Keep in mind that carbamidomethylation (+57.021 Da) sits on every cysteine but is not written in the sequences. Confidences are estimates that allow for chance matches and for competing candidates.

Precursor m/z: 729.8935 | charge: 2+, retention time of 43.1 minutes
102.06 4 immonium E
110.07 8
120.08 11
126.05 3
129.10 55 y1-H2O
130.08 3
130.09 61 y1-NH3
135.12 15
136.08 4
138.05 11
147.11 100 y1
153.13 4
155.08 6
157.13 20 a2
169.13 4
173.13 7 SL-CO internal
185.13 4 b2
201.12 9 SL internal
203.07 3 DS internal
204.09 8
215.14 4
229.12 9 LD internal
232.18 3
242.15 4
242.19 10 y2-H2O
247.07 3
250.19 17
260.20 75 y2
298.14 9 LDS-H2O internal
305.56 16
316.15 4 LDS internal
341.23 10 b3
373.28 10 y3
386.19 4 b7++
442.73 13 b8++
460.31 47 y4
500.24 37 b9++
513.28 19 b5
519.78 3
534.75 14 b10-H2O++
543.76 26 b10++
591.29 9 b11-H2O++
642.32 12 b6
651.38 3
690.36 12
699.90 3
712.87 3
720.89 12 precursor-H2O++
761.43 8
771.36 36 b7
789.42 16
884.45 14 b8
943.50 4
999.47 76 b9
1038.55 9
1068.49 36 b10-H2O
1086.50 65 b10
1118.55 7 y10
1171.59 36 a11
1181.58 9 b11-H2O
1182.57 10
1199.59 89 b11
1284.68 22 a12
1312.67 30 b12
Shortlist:
1) AIRGDEELDSLIK	confident
Formula: C62H107N17O23 | Mass error: -0.1 ppm | Intensity explained: 84% | Bond coverage: 10 of 12 | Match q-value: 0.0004 | Specificity: one end was not made by the enzyme | Order taken from the database: A1-I2, G4-D5

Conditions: Taxonomy: Mus musculus. Recorded for this sample: treatment: pulsed SILAC heavy lysine diet. Proteins were proteolysed with trypsin. Fragmentation technique: HCD.